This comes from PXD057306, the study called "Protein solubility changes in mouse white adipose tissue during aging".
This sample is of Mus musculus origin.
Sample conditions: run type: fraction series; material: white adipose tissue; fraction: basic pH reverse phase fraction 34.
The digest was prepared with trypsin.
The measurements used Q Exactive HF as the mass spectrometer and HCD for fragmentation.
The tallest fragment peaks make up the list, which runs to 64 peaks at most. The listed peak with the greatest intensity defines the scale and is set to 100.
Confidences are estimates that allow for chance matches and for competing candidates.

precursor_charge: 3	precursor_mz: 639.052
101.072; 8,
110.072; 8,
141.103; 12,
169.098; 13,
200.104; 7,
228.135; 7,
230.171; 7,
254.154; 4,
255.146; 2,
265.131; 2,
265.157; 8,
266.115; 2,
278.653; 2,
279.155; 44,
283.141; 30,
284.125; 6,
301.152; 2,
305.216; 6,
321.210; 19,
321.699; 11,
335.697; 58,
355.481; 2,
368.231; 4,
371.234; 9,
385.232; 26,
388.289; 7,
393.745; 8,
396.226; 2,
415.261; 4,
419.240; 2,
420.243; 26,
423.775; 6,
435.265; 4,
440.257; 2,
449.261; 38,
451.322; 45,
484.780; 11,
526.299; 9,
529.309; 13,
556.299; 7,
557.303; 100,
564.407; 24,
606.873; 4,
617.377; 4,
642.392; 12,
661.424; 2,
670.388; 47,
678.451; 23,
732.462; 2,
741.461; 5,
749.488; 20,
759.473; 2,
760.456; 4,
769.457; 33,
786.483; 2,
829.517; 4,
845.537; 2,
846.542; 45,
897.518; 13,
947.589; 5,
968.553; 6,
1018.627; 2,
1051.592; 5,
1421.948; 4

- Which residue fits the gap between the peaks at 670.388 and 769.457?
  For a gap of 99.069, the match is valine (V), with residue mass 99.068.

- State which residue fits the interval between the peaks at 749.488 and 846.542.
  Gap: 97.054 | Match: proline (P) | Residue mass: 97.053

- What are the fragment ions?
  451.322 = y1; 564.407 = y2; 678.451 = y3; 749.488 = y4; 846.542 = y5; 423.775 = y5++; 947.589 = y6; 1018.627 = y7; 420.243 = b1; 557.303 = b2; 279.155 = b2++; 670.388 = b3; 335.697 = b3++; 769.457 = b4; 385.232 = b4++; 897.518 = b5; 449.261 = b5++; 968.553 = b6; 484.780 = b6++; 661.424 = y3-NH3; 732.462 = y4-NH3; 829.517 = y5-NH3; 415.261 = y5-NH3++; 440.257 = b5-H2O++; 1051.592 = b7-H2O; 526.299 = b7-H2O++; 529.309 = a2; 642.392 = a3; 741.461 = a4; 141.103 = internal PA-CO; 169.098 = internal PA; 200.104 = internal QA; 228.135 = internal VQ; 283.141 = internal PAN; 301.152 = internal QAT; 396.226 = internal PANL; 101.072 = imm. Q; 110.072 = imm. H; 305.216 = cleaved tag

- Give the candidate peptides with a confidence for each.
  (+304.21)-DHLVQATPANLK(+304.21) (0.99)